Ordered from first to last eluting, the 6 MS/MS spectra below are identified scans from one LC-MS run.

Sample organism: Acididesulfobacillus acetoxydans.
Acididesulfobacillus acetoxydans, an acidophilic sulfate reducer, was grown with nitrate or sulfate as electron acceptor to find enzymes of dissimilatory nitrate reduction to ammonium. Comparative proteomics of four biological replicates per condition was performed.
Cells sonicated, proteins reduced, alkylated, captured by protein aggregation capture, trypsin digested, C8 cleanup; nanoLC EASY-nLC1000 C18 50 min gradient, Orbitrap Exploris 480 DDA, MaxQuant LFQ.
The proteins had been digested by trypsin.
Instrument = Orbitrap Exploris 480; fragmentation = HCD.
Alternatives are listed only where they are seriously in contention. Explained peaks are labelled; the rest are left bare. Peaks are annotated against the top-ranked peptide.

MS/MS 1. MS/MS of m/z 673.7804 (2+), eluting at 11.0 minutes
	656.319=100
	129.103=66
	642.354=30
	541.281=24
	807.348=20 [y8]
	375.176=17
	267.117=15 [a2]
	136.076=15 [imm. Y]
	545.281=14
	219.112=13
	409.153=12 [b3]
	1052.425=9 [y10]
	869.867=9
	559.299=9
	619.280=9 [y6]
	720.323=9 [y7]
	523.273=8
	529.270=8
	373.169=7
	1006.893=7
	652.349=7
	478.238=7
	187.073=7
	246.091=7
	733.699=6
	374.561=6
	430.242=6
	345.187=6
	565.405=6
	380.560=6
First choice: YMNMSTGQGDSR
ID confidence: good, 90%
Lower-ranked matches: nothing close
Molecular formula: C52H83N17O21S2; Precursor mass error: +5.3 ppm; Intensity explained: 19%; Bond coverage: 5 of 11

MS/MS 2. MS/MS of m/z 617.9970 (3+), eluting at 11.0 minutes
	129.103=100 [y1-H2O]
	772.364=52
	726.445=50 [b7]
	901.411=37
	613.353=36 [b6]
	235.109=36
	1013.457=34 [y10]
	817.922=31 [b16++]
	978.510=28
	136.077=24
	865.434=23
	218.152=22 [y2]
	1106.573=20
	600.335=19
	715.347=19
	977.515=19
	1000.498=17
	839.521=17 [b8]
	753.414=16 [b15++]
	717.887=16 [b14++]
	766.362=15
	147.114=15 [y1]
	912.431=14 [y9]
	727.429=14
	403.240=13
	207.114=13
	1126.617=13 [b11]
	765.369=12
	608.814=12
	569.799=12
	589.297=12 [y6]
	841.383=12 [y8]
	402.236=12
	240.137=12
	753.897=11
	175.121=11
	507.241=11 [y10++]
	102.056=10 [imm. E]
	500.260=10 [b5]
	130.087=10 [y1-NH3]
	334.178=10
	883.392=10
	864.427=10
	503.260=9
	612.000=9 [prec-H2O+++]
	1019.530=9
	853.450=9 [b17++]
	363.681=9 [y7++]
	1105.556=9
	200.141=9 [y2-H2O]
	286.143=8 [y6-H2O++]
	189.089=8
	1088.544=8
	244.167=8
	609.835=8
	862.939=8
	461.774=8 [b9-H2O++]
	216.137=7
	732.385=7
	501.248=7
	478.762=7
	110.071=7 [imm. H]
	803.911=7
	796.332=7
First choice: RQGGTLLITADHGNAEAK
ID confidence: firm, 99%
Lower-ranked matches: nothing close
Molecular formula: C77H130N26O27; Precursor mass error: +5.0 ppm; Intensity explained: 46%; Bond coverage: 12 of 17
Further peaks fit a co-eluting peptide: YAVEGPDAEQR/2 at m/z 617.79, with 175.121 (y1) | 235.109 (b2) | 334.178 (b3) | 503.260 (y4) | 715.347 (y6) | 772.364 (y7) | 901.411 (y8)

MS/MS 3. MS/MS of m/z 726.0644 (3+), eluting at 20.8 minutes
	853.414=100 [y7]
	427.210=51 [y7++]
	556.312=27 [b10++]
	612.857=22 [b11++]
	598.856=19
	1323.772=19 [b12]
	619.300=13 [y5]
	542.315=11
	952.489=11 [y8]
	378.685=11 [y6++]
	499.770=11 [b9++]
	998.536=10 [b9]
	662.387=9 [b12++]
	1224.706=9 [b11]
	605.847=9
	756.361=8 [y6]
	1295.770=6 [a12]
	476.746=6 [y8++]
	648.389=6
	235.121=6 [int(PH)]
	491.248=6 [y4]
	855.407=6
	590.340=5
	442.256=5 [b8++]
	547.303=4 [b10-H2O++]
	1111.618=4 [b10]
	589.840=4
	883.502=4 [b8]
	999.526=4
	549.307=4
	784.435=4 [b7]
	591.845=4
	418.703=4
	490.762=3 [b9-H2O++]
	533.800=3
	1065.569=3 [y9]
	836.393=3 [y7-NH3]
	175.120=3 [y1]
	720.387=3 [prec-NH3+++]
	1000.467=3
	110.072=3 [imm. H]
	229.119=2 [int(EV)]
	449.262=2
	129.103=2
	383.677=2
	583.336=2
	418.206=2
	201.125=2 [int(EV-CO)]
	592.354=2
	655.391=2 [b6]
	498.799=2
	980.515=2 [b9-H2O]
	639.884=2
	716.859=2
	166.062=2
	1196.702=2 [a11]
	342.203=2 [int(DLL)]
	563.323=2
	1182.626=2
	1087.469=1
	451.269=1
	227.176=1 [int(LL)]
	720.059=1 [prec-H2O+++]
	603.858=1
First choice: AGLRKEEVDLLVPHQANMR
ID confidence: firm, 99%
Lower-ranked matches: nothing close
Molecular formula: C93H158N30O28S; Precursor mass error: +6.0 ppm; Intensity explained: 78%; Bond coverage: 11 of 18

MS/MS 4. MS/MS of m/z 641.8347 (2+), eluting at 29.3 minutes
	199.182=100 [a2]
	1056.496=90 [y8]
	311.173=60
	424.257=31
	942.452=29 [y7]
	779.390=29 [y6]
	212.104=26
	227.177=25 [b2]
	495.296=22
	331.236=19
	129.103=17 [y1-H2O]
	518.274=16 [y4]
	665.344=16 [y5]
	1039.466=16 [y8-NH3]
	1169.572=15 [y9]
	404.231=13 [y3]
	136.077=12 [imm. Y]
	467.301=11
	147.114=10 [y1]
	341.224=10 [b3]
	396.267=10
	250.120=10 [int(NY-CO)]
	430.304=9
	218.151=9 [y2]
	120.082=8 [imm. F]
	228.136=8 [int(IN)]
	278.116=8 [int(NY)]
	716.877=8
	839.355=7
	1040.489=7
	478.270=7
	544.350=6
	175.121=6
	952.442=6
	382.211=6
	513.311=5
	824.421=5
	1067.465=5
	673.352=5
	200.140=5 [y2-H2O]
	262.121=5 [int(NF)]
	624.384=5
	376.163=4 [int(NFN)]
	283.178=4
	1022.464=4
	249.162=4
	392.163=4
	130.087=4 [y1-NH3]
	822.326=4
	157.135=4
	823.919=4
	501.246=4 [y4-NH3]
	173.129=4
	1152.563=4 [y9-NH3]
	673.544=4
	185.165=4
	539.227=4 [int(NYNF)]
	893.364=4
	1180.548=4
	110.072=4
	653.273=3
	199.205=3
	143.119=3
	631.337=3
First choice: IINYNFNWAK
ID confidence: firm, 99%
Lower-ranked matches: nothing close
Molecular formula: C62H87N15O15; Precursor mass error: +3.3 ppm; Intensity explained: 59%; Bond coverage: 9 of 9

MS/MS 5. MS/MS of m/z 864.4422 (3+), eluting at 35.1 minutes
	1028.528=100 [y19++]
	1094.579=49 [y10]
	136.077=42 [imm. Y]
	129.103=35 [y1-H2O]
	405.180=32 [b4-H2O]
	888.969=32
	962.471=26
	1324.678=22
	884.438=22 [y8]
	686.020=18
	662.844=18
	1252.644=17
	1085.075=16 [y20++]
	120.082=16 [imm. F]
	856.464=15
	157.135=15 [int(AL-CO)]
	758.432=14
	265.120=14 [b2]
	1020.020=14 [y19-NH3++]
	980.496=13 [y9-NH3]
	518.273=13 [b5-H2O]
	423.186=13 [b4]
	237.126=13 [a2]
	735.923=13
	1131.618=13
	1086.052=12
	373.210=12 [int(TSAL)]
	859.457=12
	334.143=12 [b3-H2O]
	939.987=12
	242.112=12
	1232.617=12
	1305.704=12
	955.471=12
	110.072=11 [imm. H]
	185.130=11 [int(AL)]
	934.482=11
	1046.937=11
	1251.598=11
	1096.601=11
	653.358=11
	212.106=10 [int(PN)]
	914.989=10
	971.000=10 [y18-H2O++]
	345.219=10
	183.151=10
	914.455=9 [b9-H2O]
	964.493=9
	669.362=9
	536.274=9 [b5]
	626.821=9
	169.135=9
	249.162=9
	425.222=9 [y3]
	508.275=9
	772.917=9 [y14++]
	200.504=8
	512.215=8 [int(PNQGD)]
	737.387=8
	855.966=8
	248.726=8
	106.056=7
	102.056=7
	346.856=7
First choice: YTSALPNQGDLSLHPIGTGPFMFK
ID confidence: good, 90%
Lower-ranked matches: nothing close
Molecular formula: C119H179N29O34S; Precursor mass error: +6.1 ppm; Intensity explained: 53%; Bond coverage: 7 of 23

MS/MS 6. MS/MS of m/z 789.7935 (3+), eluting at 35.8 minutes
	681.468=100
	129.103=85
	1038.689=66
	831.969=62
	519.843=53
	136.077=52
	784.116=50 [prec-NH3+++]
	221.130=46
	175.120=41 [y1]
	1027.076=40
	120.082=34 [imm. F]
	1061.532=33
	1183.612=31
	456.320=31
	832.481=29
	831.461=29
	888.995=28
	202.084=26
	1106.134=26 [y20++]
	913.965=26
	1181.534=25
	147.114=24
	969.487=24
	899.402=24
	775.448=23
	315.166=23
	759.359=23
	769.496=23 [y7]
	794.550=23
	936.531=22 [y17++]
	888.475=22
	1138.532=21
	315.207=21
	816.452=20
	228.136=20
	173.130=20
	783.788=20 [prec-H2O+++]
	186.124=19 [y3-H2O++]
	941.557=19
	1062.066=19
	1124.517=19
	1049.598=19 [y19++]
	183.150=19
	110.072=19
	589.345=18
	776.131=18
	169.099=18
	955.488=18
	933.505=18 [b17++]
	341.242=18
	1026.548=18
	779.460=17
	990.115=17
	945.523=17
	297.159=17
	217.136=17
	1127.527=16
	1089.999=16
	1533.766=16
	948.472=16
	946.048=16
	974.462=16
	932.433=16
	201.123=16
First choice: RLPELLATFEQSGRPAVLLTR
ID confidence: good, 90%
Lower-ranked matches: nothing close
Molecular formula: C106H179N31O30; Precursor mass error: +6.4 ppm; Intensity explained: 16%; Bond coverage: 6 of 20
Further peaks fit a co-eluting peptide: TFSTPHGGGGPGAGPVGVKEFLAPFLPKPLVK/4 at m/z 790.70, with 147.114 (y1) | 456.320 (y4) | 681.468 (y6) | 794.550 (y7) | 899.402 (b10) | 1124.517 (b13) | 1181.534 (b14)